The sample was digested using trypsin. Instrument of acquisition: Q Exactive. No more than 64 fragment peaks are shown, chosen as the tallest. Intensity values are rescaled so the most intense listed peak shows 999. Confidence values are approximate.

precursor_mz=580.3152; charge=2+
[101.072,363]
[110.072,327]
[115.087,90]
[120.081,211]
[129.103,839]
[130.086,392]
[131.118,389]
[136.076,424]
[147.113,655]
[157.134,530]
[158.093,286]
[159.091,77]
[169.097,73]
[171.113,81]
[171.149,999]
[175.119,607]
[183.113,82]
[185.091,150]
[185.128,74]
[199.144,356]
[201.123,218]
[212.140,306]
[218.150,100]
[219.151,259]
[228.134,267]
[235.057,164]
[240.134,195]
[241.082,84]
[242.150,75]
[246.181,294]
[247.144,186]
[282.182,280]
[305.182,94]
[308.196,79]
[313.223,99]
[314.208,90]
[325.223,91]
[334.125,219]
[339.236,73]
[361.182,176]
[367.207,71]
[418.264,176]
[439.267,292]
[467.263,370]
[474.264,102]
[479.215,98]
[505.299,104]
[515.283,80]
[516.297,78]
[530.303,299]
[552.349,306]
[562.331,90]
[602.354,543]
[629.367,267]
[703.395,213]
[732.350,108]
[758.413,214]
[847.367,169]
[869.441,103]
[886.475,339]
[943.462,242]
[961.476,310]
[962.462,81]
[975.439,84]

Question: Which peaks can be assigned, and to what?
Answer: 171.149 -> a2 | 129.103 -> y1-H2O | 147.113 -> y1 | 602.354 -> y6 | 130.086 -> y1-NH3 | 199.144 -> b2 | 961.476 -> y9 | 943.462 -> y9-H2O | 703.395 -> y7 | 418.264 -> y4 | 505.299 -> y5 | 305.182 -> y3

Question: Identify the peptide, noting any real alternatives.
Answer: VVEETPSLGTK
Certainty: 0.99

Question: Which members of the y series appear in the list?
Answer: y1, y3, y4, y5, y6, y7 and y9.

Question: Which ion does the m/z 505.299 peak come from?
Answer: m/z 505.299 is y5: the last 5 residues (SLGTK), charge 1+.

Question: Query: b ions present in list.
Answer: b2.